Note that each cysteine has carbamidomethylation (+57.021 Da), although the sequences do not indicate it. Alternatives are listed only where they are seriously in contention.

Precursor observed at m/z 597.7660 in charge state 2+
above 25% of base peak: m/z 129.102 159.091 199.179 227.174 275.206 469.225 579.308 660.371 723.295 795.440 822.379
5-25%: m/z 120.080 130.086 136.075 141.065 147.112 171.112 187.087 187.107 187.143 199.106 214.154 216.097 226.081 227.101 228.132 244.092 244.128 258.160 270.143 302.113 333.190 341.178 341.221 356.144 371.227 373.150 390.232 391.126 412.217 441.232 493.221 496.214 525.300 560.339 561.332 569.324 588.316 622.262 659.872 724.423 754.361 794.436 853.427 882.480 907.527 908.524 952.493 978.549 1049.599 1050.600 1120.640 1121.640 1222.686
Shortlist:
1. ADWVTECWK (prob. 99%)
Mods: only the fixed ones
Elemental formula: C54H75N13O16S
Calculated monoisotopic mass: 1193.5175 Da
Mass error: -0.1 ppm
Share of listed intensity explained: 23%
Backbone bonds with an ion: 5 of 8
Source protein: Protein ECT2 (ect-2, Q9U364)
Protein positions: 180-188
Protein's organism: Caenorhabditis elegans
Order not fixed by the main ion series: A1-W3, V4-T5
Assignments:
y1: 147.112
y2: 333.190
y3: 493.221
y4: 622.262
y6: 822.379
b3: 373.150
y1-H2O: 129.102
y1-NH3: 130.086
y7-NH3 2+: 496.214
W immonium: 159.091

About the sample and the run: Derived from Caenorhabditis elegans. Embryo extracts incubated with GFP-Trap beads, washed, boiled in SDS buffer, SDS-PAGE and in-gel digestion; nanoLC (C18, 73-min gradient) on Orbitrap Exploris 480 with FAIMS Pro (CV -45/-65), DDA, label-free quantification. Conditions of this sample: material: embryos; treatment: heat stress (26 °C); extract: GFP-Trap immunoprecipitation. Enzyme used for proteolysis: trypsin. The fragmentation method was HCD, and the measurements were made on Orbitrap Exploris 480.